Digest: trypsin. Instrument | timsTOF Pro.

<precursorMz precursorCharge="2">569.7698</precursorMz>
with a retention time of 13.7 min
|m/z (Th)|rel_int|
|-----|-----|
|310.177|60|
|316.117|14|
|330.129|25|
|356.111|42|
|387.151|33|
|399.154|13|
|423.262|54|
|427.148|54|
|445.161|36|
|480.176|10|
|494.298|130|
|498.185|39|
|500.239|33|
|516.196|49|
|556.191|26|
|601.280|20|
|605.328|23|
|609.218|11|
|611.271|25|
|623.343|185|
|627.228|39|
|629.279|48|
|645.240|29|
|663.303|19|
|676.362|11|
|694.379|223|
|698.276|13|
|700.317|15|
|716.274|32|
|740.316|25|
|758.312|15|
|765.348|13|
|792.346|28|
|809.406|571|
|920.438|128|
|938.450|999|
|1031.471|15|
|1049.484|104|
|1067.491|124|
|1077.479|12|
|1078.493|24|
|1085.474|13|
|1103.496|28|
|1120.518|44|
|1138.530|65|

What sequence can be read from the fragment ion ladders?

Converting the precursor at m/z 569.7698 (2+) to neutral mass gives 1137.525 Da.

The y series is read from the C-terminus and starts from water plus a proton (19.018):
y2 310.177: +291.159 = a gap (could be K + Y, in either order)
y3 423.262: +113.085 = L/I
y4 494.298: +71.036 = A
y5 623.343: +129.045 = E
y6 694.379: +71.036 = A
y7 809.406: +115.027 = D
y8 938.450: +129.044 = E
y9 1067.491: +129.041 = E
From the final y ion to the full peptide (MH+): 71.04 = A

b series from the N-terminal end, starting value H+ (1.007):
b ion 330.129: +329.122 = unidentified residues
b ion 445.161: +115.032 = D
b ion 516.196: +71.035 = A
b ion 645.240: +129.044 = E
b ion 716.274: +71.034 = A
(MH+ - H2O) less the final b ion: 404.25 = unidentified residues

These steps get as far as AEEDAEAL<gap 291.159>, leaving the gaps open. Any L could be I.

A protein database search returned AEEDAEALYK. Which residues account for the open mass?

291.159 Da is YK, whose residues add up to 291.158.
The peptide's calculated mass is 1137.519 Da.

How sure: 0.99
Assigned peaks:
- y2 +YK, 310.177
- y3 +L, 423.262
- y4 +A, 494.298
- y5 +E, 623.343
- y6 +A, 694.379
- y7 +D, 809.406
- y8 +E, 938.450
- y9 +E, 1067.491
- b3 +AEE, 330.129
- b4 +D, 445.161
- b5 +A, 516.196
- b6 +E, 645.240
- b7 +A, 716.274
- y5-18, 605.328
- y6-18, 676.362
- y8-18, 920.438
- y9-18, 1049.484
- b4-18, 427.148
- b5-18, 498.185
- b6-18, 627.228
- precursor, 1138.530
- internal-EDA, 316.117
- internal-DAEA, 387.151